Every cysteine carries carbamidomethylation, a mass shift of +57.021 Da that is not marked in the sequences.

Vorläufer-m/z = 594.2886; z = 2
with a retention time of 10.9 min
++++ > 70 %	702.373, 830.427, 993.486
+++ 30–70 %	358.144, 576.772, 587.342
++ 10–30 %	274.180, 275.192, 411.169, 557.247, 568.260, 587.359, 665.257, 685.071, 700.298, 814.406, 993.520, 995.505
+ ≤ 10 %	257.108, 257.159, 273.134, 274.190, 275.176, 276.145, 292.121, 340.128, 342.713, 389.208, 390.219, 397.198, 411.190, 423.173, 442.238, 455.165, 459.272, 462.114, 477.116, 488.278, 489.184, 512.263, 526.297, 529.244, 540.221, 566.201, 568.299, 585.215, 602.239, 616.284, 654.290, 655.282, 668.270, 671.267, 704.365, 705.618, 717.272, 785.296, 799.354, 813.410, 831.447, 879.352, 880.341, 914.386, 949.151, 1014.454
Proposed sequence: GHYQN(deam)VVDVR (firm)
Modifications: deamidation on N5; Chemical formula: C51H78N16O17; Theoretical neutral mass: 1186.5731 Da; Mass error: -8.8 ppm; Intensity explained: 44%; Cleavages seen: 7 of 9; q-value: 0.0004; Measured neutral mass: 1186.563 Da; Order not shown by the fragments: G1-H2, V9-R10
Fragment assignments:
* 993.486 = y8
* 830.427 = y7
* 702.373 = y6
* 358.144 = b3
* 700.298 = b6
* 587.359 = y5
* 274.190 = y2
* 813.410 = y7-NH3
* 292.121 = b5-H2O 2+
* 257.159 = y2-NH3
* 389.208 = y3
* 799.354 = b7
* 914.386 = b8
* 488.278 = y4

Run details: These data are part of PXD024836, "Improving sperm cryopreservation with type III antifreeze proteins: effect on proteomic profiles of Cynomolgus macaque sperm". The sample: organism: Macaca fascicularis; material: sperm. The peptides result from digestion with trypsin. Tandem mass spectra were obtained on timsTOF Pro.